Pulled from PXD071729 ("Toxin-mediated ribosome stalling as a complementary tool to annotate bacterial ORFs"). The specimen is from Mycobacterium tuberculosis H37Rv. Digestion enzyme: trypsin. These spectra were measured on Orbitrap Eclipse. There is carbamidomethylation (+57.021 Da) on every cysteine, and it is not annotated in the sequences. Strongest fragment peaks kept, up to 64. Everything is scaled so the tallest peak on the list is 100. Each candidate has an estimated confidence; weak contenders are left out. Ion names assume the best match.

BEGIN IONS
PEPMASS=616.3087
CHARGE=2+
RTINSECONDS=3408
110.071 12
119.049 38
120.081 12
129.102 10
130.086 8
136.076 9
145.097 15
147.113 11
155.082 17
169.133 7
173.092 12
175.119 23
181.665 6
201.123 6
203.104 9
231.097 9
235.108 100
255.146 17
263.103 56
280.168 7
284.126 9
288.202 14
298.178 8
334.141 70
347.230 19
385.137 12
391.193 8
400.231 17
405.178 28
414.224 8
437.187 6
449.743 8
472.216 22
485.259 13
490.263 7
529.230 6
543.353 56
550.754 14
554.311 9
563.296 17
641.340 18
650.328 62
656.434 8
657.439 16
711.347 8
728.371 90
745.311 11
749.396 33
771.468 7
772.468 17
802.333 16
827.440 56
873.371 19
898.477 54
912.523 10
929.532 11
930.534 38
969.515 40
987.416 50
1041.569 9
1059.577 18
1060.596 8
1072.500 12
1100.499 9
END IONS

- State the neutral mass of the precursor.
  1230.603 Da, i.e. (m/z − 1.00728) × 2.

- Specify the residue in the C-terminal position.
  R, arginine.

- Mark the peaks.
  175.119 [y1] | 288.202 [y2] | 554.311 [y4] | 641.340 [y5] | 728.371 [y6] | 827.440 [y7] | 414.224 [y7²⁺] | 898.477 [y8] | 449.743 [y8²⁺] | 969.515 [y9] | 485.259 [y9²⁺] | 263.103 [b2] | 334.141 [b3] | 405.178 [b4] | 711.347 [y6-NH3] | 235.108 [a2] | 110.071 [imm. H] | 120.081 [imm. F]

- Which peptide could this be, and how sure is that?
  DFAAVSSHELR, 0.99
Probable second peptide in the scan: ATEGTDIPVTVK [z=2] - 147.113 [y1] | 173.092 [b2] | 347.230 [y3] | 543.353 [y5] | 656.434 [y6] | 771.468 [y7] | 929.532 [y9]